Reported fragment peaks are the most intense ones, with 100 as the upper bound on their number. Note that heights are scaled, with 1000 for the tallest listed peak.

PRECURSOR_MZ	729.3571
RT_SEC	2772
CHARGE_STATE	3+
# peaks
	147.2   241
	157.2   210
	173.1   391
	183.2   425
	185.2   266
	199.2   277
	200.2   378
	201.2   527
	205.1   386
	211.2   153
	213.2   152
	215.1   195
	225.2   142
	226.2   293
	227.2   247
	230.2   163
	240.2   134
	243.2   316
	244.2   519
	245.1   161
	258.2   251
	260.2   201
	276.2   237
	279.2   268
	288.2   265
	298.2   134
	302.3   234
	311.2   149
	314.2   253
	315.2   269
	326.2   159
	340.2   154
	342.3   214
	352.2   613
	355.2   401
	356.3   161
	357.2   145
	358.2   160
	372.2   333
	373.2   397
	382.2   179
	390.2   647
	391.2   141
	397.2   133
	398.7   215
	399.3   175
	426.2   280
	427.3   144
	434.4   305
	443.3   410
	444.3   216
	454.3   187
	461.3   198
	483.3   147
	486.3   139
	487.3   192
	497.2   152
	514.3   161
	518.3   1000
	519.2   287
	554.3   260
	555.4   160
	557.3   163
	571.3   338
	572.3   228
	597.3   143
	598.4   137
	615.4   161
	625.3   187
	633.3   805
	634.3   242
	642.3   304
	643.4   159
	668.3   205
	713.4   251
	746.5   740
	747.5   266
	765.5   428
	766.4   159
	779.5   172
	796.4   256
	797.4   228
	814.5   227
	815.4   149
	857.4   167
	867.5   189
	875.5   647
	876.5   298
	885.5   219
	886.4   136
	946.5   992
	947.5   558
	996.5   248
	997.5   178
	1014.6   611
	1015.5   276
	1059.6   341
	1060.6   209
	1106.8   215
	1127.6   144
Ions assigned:
147.2	y1 +K
276.2	y2 +E
390.2	y3 +N
461.3	y4 +A
518.3	y5 +G
633.3	y6 +D
746.5	y7 +L
875.5	y8 +E
946.5	y9 +A
1059.6	y10 +L
200.2	b2 +AQ
315.2	b3 +D
571.3	b5 +QQ
642.3	b6 +A
713.4	b7 +A
814.5	b8 +T
885.5	b9 +A
1014.6	b10 +E
1127.6	b11 +L
258.2	y2-H2O
298.2	b3-NH3
426.2	b4-NH3
554.3	b5-NH3
625.3	b6-NH3
796.4	b8-H2O
867.5	b9-H2O
996.5	b10-H2O
391.2	y3+i
519.2	y5+i
634.3	y6+i
643.4	b6+i
747.5	y7+i
815.4	b8+i
876.5	y8+i
886.4	b9+i
947.5	y9+i
997.5	b10-H2O+i
1015.5	b10+i
1060.6	y10+i
Match: AQDQQAATAELLAELDGANEK (almost certain)
Modifications: none | Chemical formula: C90H148N26O37 | Explained intensity: 48% | Bonds covered: 18 of 20 | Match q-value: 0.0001

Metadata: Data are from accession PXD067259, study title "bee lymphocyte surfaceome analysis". Taxon: Apis mellifera. Recorded for this sample: material: hemocytes; extract: cell-surface tryptic shaving peptides. Proteins were subjected to digestion with trypsin. Data were collected with HCD fragmentation on Orbitrap Exploris 240. Fragment m/z values are accurate only to about 0.5.